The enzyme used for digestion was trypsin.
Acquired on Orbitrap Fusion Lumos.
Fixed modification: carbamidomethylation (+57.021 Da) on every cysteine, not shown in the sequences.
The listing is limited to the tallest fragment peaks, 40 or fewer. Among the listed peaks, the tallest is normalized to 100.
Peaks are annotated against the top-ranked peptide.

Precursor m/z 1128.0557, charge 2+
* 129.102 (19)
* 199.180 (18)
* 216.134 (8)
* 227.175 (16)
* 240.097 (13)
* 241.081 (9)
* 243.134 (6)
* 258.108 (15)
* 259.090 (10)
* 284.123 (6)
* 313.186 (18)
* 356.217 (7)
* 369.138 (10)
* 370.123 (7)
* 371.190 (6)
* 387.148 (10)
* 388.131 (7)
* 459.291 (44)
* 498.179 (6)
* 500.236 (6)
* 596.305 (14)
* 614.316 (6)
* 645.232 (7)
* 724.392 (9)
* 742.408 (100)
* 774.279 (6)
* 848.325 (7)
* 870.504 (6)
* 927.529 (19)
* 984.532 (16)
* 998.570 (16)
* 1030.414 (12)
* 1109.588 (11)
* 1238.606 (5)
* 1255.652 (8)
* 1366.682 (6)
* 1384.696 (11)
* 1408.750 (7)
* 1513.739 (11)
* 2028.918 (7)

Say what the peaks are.
459.291: y4 | 742.408: y7 | 870.504: y8 | 927.529: y9 | 998.570: y10 | 1255.652: y12 | 1384.696: y13 | 1513.739: y14 | 2028.918: y18 | 227.175: b2 | 356.217: b3 | 129.102: y1-H2O | 724.392: y7-H2O | 1109.588: y11-NH3 | 1366.682: y13-H2O | 199.180: a2 | 216.134: SK internal | 240.097: EQ-H2O internal | 241.081: EE-H2O internal | 243.134: LE internal | 258.108: EQ internal | 259.090: EE internal | 284.123: PGE internal | 313.186: PSK internal | 369.138: EQE-H2O internal | 370.123: EEE-H2O internal | 371.190: LEQ internal | 387.148: EQE internal | 388.131: EEE internal | 500.236: LEQE internal | 596.305: PGEPSK internal

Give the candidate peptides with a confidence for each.
ILEQEEEEEQAGKPGEPSKK
Est. probability: 0.99

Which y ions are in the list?
y4, y7, y8, y9, y10, y12, y13, y14 and y18.

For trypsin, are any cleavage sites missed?
Yes; the enzyme missed 1, after K19.

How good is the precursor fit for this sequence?
Referenced to the computed m/z of 1128.0555, the error is +0.2 ppm.

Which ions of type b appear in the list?
b2 and b3.